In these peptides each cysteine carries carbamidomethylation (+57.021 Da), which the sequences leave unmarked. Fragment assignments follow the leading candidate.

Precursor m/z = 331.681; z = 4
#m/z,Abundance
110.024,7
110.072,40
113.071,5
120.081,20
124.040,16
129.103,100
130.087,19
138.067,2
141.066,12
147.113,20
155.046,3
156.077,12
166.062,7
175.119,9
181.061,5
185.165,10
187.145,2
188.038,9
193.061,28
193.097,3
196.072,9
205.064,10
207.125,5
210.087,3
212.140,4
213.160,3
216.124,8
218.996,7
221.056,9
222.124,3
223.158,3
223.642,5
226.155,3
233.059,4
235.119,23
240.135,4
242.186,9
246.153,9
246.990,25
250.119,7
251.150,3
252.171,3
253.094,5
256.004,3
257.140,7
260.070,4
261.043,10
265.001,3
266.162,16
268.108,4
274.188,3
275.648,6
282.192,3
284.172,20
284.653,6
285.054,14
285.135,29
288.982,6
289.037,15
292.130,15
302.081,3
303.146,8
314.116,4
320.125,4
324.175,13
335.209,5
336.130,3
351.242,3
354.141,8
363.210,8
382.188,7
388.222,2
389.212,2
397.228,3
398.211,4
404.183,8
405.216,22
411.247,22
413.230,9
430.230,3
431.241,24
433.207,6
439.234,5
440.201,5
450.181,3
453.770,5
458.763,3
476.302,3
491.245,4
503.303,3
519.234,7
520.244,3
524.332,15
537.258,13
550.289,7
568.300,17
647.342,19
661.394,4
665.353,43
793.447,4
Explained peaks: 147.113 [y1]; 284.172 [y2]; 431.241 [y3]; 216.124 [y3(2+)]; 568.300 [y4]; 284.653 [y4(2+)]; 665.353 [y5]; 793.447 [y6]; 397.228 [y6(2+)]; 453.770 [y7(2+)]; 503.303 [y8(2+)]; 129.103 [y1-H2O]; 130.087 [y1-NH3]; 266.162 [y2-H2O]; 413.230 [y3-H2O]; 550.289 [y4-H2O]; 155.046 [b2-NH3]; 302.081 [b3-NH3]; 382.188 [internal PHF]; 476.302 [internal LKPH]; 110.072 [imm. H]; 120.081 [imm. F]
Best hit: NGM[Oxidation]VLKPHFHK, near certain
Molecular formula: C60H94N18O14S
Monoisotopic mass: 1322.6918 Da
Taxon: Homo sapiens
Measured neutral mass: 1322.695 Da
Residues whose order the peaks leave open: N1-M3

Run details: The sample was taken from Homo sapiens. Experimental condition: strain: HEK293T; material: cells; method: Q Exactive, data-dependent MS/MS. Proteolysis was carried out with trypsin. Fragmentation used: HCD.